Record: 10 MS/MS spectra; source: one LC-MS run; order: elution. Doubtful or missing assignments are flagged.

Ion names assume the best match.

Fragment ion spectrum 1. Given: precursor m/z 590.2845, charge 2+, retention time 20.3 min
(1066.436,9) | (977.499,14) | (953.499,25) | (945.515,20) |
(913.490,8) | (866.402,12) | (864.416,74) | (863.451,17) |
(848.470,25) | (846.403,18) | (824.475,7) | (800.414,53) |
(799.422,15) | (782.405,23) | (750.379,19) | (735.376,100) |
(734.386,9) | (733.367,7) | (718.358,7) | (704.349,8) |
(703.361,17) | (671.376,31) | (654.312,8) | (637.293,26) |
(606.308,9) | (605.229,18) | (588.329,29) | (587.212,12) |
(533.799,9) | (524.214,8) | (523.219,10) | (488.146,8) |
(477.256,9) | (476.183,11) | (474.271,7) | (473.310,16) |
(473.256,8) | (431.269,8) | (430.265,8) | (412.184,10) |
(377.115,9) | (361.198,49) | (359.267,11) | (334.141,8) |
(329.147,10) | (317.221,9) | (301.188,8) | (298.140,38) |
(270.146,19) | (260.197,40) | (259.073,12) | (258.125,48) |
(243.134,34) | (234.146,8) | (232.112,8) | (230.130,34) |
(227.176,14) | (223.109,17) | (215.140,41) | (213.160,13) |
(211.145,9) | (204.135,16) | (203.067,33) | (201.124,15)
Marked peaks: 203.067 is b2; 260.197 is y2; 298.140 is b3-H2O; 329.147 is int(N[Deamidated]NV); 359.267 is y3; 377.115 is int(M[Oxidation]N[Deamidated]N); 473.310 is y4; 476.183 is int(M[Oxidation]N[Deamidated]NV); 671.376 is y6-CH4SO; 735.376 is y6; 800.414 is y7-CH4SO; 846.403 is y7-H2O; 864.416 is y7; 977.499 is y8
Best candidate: DSLEM[Oxidation]N[Deamidated]NVIK, 0.90; DSLEM[Oxidation]NN[Deamidated]VIK, 0.05
Localization is not certain.
Cleavages seen: 6 of 9
From protein: Basic juvenile hormone-suppressible protein 1 (LOC113509921, A0A6J1WF64)
Precursor neutral mass: 1178.554 Da

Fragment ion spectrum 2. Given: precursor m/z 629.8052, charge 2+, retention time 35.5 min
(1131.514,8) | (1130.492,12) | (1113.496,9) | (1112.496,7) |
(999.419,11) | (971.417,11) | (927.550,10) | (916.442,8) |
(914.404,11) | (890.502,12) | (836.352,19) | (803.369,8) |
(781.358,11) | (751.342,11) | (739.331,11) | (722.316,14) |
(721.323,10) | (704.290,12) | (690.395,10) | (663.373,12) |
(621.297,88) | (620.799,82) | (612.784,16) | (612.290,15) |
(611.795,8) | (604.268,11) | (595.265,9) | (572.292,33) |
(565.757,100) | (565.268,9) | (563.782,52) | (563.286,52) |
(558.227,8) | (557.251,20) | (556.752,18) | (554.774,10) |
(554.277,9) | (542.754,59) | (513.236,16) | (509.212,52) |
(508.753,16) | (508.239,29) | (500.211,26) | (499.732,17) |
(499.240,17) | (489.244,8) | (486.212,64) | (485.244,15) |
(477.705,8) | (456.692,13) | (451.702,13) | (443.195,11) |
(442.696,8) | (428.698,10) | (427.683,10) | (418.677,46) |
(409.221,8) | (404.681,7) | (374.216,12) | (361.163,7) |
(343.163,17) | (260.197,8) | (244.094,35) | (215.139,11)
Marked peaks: 244.094 is b2; 260.197 is y2; 343.163 is b3; 563.286 is y9-H2O++; 563.782 is y9-NH3++; 572.292 is y9++; 620.799 is p-H2O++; 621.297 is p-NH3++; 704.290 is y5; 722.316 is b6; 803.369 is y6; 836.352 is b7; 916.442 is y7; 971.417 is a8; 999.419 is b8; 1112.496 is b9; 1113.496 is b9 iso1
Best candidate: DQVIVENYIK, carrying a calcium ion in place of two protons (+37.947 Da) at an undetermined site, 0.90
Precursor neutral mass: 1257.596 Da

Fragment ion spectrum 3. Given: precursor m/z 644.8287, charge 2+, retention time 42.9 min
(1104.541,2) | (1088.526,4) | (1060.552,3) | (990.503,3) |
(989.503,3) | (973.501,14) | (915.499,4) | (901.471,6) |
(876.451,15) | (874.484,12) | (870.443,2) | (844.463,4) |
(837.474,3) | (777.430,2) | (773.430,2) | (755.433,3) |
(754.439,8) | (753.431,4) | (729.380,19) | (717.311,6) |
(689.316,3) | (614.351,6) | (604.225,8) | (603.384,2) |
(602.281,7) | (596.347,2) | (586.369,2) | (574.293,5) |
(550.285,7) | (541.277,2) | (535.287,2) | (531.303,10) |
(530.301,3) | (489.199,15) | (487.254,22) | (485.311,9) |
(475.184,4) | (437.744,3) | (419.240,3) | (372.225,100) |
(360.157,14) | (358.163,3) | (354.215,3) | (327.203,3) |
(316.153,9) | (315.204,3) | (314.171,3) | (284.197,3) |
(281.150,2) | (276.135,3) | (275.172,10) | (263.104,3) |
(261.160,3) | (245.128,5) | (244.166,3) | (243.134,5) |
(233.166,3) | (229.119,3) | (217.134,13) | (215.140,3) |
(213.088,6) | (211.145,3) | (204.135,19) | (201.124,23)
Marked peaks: no assignments
Best candidate: no confident match
Precursor neutral mass: 1287.643 Da

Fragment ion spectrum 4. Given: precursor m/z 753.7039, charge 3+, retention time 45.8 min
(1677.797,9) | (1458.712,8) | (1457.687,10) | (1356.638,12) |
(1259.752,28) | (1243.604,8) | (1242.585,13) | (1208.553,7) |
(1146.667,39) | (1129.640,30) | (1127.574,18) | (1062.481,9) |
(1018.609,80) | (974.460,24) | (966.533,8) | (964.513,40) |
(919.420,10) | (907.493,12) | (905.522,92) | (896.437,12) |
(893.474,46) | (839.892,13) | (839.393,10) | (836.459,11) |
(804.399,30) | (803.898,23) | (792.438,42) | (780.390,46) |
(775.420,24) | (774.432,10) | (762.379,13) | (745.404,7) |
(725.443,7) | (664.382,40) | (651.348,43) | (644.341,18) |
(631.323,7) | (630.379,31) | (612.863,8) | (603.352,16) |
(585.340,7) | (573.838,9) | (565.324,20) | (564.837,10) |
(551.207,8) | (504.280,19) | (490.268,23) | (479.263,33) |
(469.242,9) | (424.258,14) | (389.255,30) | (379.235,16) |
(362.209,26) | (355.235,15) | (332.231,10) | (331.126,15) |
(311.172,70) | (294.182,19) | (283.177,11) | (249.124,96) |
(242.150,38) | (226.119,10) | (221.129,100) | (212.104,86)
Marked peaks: 311.172 is int(PNV); 331.126 is int(TND); 332.231 is y2; 389.255 is y3; 424.258 is int(PNVI); 469.242 is b5; 504.280 is y4; 644.341 is int(PNVIGY); 651.348 is y5; 762.379 is y6-H2O; 780.390 is y6; 839.393 is y14++; 839.892 is y14++ iso1; 893.474 is y7; 964.513 is y8; 1127.574 is y9; 1356.638 is y11; 1457.687 is y12; 1677.797 is y14
Best candidate: SAPNVIGYTNDYALEFDGK[Carbamidomethyl]K, 0.60; SAPNVIGYTNDYALEFDGKK[Carbamidomethyl], 0.05; SAPNVIGYTNDYALEFD[Carbamidomethyl]GKK, 0.05
Localization is not certain.
Precursor neutral mass: 2258.090 Da

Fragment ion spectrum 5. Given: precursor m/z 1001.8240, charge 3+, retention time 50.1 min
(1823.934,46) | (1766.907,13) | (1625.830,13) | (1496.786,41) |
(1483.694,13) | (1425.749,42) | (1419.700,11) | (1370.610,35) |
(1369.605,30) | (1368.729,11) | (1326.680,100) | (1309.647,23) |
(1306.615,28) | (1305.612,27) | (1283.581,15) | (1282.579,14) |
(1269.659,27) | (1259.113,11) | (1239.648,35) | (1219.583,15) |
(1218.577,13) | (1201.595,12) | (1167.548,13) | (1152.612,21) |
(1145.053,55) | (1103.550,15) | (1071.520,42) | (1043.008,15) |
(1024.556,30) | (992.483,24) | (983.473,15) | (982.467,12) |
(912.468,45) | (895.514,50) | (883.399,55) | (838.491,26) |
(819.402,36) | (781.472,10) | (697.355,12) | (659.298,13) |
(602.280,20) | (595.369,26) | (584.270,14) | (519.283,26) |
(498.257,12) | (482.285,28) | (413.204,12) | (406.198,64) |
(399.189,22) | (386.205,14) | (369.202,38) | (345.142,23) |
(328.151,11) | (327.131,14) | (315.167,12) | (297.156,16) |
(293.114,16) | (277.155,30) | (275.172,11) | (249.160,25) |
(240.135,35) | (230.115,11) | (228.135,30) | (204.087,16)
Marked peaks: 228.135 is int(VQ); 230.115 is int(QT); 240.135 is b3-H2O; 297.156 is int(SVQ-H2O); 315.167 is int(SVQ); 327.131 is int(QTD-H2O); 328.151 is int(PTE); 345.142 is int(QTD); 369.202 is y2; 386.205 is b4; 399.189 is int(PTEA); 482.285 is y3; 498.257 is int(PTEAV); 584.270 is b6-H2O; 595.369 is y4; 602.280 is b6; 697.355 is b7-H2O; 781.472 is y6; 838.491 is y7; 895.514 is y8; 912.468 is y17++; 983.473 is y18-H2O++; 992.483 is y18++; 1024.556 is y9; 1043.008 is y19++; 1071.520 is y20++; 1145.053 is y21++; 1152.612 is y10; 1201.595 is y22++; 1239.648 is y11; 1259.113 is y23++; 1326.680 is y12; 1425.749 is y13; 1496.786 is y14; 1625.830 is y15; 1823.934 is y17
Best candidate: ASVQTDIFGTC[Carbamidomethyl]PTEAVSSQEGGSVLLH[Carbamidomethyl]R, 0.75
Precursor neutral mass: 3002.450 Da

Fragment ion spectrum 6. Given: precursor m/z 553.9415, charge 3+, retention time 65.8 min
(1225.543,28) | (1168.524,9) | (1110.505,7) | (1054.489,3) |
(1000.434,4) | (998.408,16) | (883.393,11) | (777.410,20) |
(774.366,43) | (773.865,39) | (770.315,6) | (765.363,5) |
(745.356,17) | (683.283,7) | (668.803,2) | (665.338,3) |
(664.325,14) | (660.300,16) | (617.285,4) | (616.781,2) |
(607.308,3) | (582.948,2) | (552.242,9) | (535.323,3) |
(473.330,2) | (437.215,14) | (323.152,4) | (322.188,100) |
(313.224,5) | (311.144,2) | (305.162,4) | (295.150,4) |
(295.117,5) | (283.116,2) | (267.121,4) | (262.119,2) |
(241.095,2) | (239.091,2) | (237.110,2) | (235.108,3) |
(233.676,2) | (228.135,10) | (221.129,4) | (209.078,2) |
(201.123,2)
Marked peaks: 201.123 is int(IS); 228.135 is b3; 305.162 is y2-NH3; 322.188 is y2; 437.215 is y3; 552.242 is y4; 616.781 is y10++; 660.300 is y11++; 683.283 is y5; 745.356 is y13++; 770.315 is y6; 773.865 is y14++; 774.366 is y14++ iso1; 777.410 is b8; 883.393 is y7
Best candidate: LGGISIVDLSMDDFR plus a sodium ion in place of a proton (+21.982 Da), site not determined, 0.90
Precursor neutral mass: 1658.803 Da

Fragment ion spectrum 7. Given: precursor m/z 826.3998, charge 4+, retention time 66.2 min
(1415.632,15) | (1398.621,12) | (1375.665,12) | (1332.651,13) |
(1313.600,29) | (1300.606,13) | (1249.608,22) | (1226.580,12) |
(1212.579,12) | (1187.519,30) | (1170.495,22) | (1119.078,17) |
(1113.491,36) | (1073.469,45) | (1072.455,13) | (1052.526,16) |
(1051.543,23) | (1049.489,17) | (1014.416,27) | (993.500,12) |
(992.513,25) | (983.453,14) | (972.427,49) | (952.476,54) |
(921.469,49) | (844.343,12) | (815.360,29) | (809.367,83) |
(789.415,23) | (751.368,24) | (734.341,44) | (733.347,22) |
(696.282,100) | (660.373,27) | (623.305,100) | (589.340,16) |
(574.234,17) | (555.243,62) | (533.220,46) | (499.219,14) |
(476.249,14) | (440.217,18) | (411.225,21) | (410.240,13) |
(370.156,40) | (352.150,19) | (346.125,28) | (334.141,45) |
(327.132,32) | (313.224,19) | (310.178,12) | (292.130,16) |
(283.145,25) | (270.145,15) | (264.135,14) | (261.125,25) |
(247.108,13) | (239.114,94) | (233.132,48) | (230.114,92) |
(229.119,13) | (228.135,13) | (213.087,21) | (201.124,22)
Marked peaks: 233.132 is a2; 261.125 is b2; 292.130 is int(GYA); 310.178 is y2; 327.132 is int(PND); 411.225 is y3; 440.217 is int(LPND); 555.243 is int(PNDLD); 623.305 is y5; 733.347 is y6-H2O; 734.341 is y6-NH3; 751.368 is y6; 815.360 is b7; 921.469 is y8; 983.453 is b9; 992.513 is y9; 1212.579 is y11; 1313.600 is b12-NH3; 1375.665 is y12
Best candidate: M[Oxidation]LPNDLDPALSFC[Carbamidomethyl]SHLVYGYAGIQPDTYK at M+1, 0.90
Cleavages seen: 11 of 28
Precursor neutral mass: 3301.570 Da (M+1 peak)

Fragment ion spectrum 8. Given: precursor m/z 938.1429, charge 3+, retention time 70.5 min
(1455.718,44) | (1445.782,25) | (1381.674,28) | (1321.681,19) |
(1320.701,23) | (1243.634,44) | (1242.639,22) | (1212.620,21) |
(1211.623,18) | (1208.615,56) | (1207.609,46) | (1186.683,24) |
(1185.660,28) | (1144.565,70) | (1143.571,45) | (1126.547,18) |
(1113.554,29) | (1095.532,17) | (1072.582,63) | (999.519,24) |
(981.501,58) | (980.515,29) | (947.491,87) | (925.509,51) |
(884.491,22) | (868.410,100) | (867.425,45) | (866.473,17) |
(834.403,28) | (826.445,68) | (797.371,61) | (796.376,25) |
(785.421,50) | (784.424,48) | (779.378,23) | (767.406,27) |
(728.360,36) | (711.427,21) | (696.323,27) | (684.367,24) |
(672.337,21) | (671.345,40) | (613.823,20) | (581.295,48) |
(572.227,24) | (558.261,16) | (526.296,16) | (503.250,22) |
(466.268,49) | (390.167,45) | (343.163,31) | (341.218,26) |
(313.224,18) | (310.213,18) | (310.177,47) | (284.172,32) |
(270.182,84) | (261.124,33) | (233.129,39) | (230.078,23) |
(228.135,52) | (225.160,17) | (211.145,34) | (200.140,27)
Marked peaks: 200.140 is a3; 228.135 is b3; 230.078 is int(DN); 310.177 is y2; 313.224 is a4; 341.218 is b4; 343.163 is int(DNL); 466.268 is y4; 526.296 is b6; 581.295 is y5; 684.367 is b8; 696.323 is y6; 767.406 is b9-H2O; 785.421 is b9; 797.371 is y7; 866.473 is b10-H2O; 868.410 is y8; 884.491 is b10; 981.501 is y9; 999.519 is b11; 1095.532 is b12-H2O; 1113.554 is b12; 1126.547 is y10-H2O; 1143.571 is y21++; 1144.565 is y10; 1207.609 is y22++; 1208.615 is b13-H2O; 1243.634 is y11; 1455.718 is b15
Best candidate: VAGLGQSATVDNLNDIVYLATDN[Deamidated]GVYK at M+1, 0.90
Cleavages seen: 19 of 26
From protein: Uncharacterized protein LOC113523250 (LOC113523250, A0ABM3M901)
Precursor neutral mass: 2811.407 Da (M+1 peak)

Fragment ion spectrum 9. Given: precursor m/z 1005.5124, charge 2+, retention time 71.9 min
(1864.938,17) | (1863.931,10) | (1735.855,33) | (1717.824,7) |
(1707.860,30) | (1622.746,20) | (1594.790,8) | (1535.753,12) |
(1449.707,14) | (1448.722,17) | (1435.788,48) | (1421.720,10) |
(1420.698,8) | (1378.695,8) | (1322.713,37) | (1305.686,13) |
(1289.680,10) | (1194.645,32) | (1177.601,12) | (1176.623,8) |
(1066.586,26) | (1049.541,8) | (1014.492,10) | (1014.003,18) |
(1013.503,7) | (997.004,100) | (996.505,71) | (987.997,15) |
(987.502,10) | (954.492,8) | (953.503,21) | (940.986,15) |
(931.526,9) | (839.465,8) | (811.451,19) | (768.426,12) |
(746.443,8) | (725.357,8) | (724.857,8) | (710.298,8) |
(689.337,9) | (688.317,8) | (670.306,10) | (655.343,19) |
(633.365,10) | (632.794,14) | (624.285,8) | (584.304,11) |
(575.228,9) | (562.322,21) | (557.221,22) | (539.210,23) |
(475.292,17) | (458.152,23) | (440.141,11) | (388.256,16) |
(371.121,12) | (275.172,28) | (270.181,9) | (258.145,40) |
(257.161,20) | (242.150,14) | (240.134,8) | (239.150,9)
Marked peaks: no assignments
Best candidate: unassigned
Precursor neutral mass: 2009.010 Da

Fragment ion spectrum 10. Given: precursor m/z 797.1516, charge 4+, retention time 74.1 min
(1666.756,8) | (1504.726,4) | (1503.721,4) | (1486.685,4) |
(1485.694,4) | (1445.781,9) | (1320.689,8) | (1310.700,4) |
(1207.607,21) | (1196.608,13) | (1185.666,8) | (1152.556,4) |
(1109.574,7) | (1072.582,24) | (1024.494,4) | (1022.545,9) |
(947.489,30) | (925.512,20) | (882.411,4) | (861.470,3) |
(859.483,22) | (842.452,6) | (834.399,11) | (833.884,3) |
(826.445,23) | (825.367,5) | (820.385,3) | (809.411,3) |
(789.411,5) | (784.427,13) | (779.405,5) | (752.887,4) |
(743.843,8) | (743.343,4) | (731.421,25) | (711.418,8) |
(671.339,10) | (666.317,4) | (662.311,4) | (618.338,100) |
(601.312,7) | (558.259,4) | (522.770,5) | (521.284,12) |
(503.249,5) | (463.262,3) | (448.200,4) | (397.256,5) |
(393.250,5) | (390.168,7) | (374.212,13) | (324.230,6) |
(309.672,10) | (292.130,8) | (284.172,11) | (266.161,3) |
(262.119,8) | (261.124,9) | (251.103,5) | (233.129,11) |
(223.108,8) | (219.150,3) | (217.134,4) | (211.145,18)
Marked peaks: 211.145 is int(PL); 223.108 is int(SY-CO); 233.129 is int(YP-CO); 251.103 is int(SY); 261.124 is int(YP); 262.119 is b2; 292.130 is int(YQ); 309.672 is y5++; 324.230 is int(PLL); 374.212 is y3; 448.200 is b3; 521.284 is y4; 601.312 is y5-NH3; 618.338 is y5; 662.311 is b10-NH3++; 731.421 is y6; 743.343 is b11-H2O++; 743.843 is b11-NH3++; 825.367 is b12-NH3++; 833.884 is b12++; 842.452 is y7-NH3; 859.483 is y7; 882.411 is b13++; 1022.545 is y8; 1024.494 is b7; 1109.574 is y9; 1152.556 is b8; 1196.608 is y10; 1485.694 is b11-H2O; 1486.685 is b11-H2O iso1; 1666.756 is b12
Best candidate: FNWLDK[Carbamidomethyl]YQTSYYPLLSSYQLPFAQR, 0.50; FNWLD[Carbamidomethyl]KYQTSYYPLLSSYQLPFAQR, 0.20
Localization is not certain.
Precursor neutral mass: 3184.577 Da

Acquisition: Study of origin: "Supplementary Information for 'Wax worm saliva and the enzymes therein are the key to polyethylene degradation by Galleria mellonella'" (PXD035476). The sample derives from Galleria mellonella. The study asks whether wax worm (Galleria mellonella larva) saliva and its enzymes oxidize and depolymerize polyethylene. Saliva proteins were profiled by shotgun proteomics, and fractions from size exclusion and ion exchange chromatography were analysed to narrow down candidate oxidases. Recorded for this sample: material: saliva; time: larva; medium: beeswax. Peptides were produced with trypsin as the protease. For these measurements the instrument was Q Exactive HF.